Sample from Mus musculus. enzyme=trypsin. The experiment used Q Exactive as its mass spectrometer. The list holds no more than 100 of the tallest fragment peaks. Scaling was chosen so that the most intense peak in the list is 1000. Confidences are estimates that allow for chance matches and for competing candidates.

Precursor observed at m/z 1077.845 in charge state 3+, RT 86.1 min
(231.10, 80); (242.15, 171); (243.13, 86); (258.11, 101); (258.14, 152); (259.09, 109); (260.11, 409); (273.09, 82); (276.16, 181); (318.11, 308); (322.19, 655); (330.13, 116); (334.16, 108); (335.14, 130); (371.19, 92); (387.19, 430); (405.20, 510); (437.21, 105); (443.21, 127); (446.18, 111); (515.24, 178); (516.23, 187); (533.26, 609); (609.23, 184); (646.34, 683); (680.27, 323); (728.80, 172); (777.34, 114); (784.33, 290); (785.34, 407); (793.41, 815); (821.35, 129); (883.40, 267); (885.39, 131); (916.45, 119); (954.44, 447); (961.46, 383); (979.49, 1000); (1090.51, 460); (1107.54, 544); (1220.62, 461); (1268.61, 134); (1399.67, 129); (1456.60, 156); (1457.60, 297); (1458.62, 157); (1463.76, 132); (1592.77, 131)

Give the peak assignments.
m/z 231.10: int. TE
m/z 242.15: int. LQ
m/z 243.13: int. EL
m/z 258.11: int. QE
m/z 258.14: y_2-H2O
m/z 259.09: int. EE
m/z 260.11: int. MQ
m/z 276.16: y_2
m/z 318.11: b_3
m/z 330.13: int. AEE
m/z 334.16: int. WF
m/z 371.19: int. LQE
m/z 387.19: y_3-H2O
m/z 405.20: y_3
m/z 443.21: int. ELAE
m/z 446.18: b_4
m/z 515.24: y_4-H2O
m/z 516.23: y_4-NH3
m/z 533.26: y_4
m/z 609.23: b_5
m/z 646.34: y_5
m/z 680.27: b_6
m/z 728.80: b_13^2
m/z 785.34: b_14^2
m/z 793.41: y_6
m/z 885.39: b_16^2
m/z 979.49: y_7
m/z 1090.51: y_8-NH3
m/z 1107.54: y_8
m/z 1220.62: y_9
m/z 1456.60: b_13

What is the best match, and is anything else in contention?
DAMQYASESKDTELAEELLQWFLQEEK
Conf.: 99%
Competing matches: nothing close

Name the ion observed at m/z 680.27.
m/z 680.27 is labelled b_6, which refers to the first 6 residues (DAMQYA), charge 1+.

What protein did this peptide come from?
Clathrin heavy chain 1 (Cltc, Q68FD5), residues 1536 to 1562; the same sequence is also encoded elsewhere (other genes: 1).

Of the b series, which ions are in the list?
b3, b4, b5, b6, b13, b14 and b16.

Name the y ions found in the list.
y2, y3, y4, y5, y6, y7, y8 and y9.